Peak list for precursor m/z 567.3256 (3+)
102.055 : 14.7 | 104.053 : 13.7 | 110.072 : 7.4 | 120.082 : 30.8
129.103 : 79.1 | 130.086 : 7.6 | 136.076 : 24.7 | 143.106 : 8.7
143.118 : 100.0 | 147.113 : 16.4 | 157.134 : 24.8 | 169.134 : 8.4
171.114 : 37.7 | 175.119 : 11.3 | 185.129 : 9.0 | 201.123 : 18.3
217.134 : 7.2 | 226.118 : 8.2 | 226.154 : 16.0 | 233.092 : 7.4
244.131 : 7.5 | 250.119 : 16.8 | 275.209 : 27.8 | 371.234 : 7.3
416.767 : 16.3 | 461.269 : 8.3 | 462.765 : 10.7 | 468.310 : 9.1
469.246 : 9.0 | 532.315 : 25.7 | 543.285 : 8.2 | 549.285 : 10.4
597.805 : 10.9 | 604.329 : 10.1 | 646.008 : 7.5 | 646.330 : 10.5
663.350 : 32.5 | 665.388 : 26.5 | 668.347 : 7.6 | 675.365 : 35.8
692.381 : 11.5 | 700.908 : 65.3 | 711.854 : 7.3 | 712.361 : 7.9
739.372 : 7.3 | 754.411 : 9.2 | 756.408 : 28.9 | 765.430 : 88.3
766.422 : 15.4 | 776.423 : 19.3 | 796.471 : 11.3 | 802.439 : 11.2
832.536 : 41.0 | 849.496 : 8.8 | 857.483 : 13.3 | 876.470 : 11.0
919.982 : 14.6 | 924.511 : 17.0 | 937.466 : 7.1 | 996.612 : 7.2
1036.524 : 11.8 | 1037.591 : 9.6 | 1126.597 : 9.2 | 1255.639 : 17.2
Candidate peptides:
1. GLEAGRLVQLMAADKK (prob. 0.99)
Molecular formula: C73H130N22O22S; Monoisotopic mass: 1698.9451 Da; Precursor error: +5.8 ppm; Share of listed intensity explained: 55%; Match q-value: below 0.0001; Residues the ladder does not order: G1-L2, G5-V8, A13-D14
Ions assigned: 143.118 is a2 | 765.430 is y14(2+) | 129.103 is y1-H2O | 700.908 is y13(2+) | 171.114 is b2 | 663.350 is y6 | 756.408 is y14-H2O(2+) | 275.209 is y2 | 665.388 is y12(2+) | 532.315 is y5 | 776.423 is y7 | 924.511 is b9 | 147.113 is y1 | 102.055 is immonium E | 104.053 is immonium M | 692.381 is y13-NH3(2+) | 796.471 is b8 | 462.765 is b9(2+) | 646.330 is y6-NH3 | 461.269 is y4 | 130.086 is y1-NH3 | 244.131 is internal DK

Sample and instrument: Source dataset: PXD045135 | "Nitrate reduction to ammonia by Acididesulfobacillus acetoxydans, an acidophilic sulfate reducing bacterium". Sampled organism(s): Acididesulfobacillus acetoxydans. Conditions of this sample: strain: DSM 29876; material: cells; medium: anoxic basal medium with glycerol and yeast extract; time: mid-exponential phase; treatment: sulfate as electron acceptor (20 mM sulfate). The protease here was trypsin. Fragmentation was carried out by HCD, with Orbitrap Exploris 480 as the instrument.